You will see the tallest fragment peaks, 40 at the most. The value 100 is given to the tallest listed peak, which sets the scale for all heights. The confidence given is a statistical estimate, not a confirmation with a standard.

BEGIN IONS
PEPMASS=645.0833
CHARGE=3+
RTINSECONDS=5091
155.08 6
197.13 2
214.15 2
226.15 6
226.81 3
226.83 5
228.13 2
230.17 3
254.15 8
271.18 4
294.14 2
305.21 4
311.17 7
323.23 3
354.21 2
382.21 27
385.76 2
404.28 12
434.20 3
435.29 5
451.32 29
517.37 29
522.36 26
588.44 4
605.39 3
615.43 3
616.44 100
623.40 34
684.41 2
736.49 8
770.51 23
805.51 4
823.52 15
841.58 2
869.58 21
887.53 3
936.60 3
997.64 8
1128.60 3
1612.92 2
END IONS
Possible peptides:
#1 [TMTpro]-VLVPGVQISLTAK[TMTpro], 99%
Mods: a TMTpro tag on the N-terminus and a TMTpro tag on K13
Calculated monoisotopic mass: 1932.2269 Da
Explained intensity: 86%
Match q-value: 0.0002
Protein match: Lipoprotein (Bd0415, Q6MQP5)
Residues: 110-122
Measured neutral mass: 1932.228 Da
Ions assigned: internal PG at 155.08, internal VP at 197.13, internal VQ at 228.13, internal VPG at 254.15, tag ion at 305.21, internal PGVQ at 382.21, b1 at 404.28, y1 at 451.32, b2 at 517.37, y2 at 522.36, a3 at 588.44, y3-H2O at 605.39, b3 at 616.44, y3 at 623.40, y4 at 736.49, b5 at 770.51, y5-H2O at 805.51, y5 at 823.52, a6 at 841.58, b6 at 869.58, y6 at 936.60, b7 at 997.64

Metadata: The sample derives from Bdellovibrio bacteriovorus HD100. Recorded for this sample: strain: HD100 and K-12 MG1655; material: cell pellet; genotype: wild type; medium: Ca/HEPES buffer. Enzymatic digestion was performed using trypsin. The instrument in this experiment was Orbitrap Fusion Lumos.